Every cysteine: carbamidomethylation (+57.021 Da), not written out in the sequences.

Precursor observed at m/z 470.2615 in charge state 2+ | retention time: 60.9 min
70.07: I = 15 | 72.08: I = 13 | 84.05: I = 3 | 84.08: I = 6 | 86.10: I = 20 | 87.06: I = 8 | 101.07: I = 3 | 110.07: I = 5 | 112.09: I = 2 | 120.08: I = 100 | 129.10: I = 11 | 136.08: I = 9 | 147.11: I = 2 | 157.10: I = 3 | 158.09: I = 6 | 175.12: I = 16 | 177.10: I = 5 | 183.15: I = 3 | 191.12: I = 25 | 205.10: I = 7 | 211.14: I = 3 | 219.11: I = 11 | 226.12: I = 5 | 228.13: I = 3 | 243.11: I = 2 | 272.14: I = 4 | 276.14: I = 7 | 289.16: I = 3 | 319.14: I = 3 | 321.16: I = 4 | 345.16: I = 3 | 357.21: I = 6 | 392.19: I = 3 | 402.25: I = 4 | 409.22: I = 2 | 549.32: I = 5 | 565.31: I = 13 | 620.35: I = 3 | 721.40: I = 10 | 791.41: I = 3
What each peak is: y1 +R at 175.12 | y3 +AY at 409.22 | y5 +GV at 565.31 | y7 +GV at 721.40 | b2 +AF at 219.11 | b3 +G at 276.14 | y1-NH3 at 158.09 | y2-NH3 at 321.16 | y3-NH3 at 392.19 | a2 at 191.12 | int GV-CO at 129.10 | int GV at 157.10 | int FG-CO at 177.10 | int FG at 205.10 | int GVA at 228.13 | imm V at 72.08 | imm R-NH3 at 112.09 | imm F at 120.08 | imm Y at 136.08
Assignment: AFGVGVAYR (confidence 90%)
Calculated monoisotopic mass: 938.4974 Da
Bonds covered: 5 of 8
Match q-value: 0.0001
Organism: Homo sapiens
Measured neutral mass: 938.508 Da

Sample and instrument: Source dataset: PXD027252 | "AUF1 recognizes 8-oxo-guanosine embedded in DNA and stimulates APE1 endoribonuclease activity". Sample: Homo sapiens. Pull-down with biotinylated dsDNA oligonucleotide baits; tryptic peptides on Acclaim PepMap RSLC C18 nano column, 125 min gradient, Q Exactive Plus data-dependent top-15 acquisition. The digestion used trypsin. The technique used to fragment the peptides was HCD.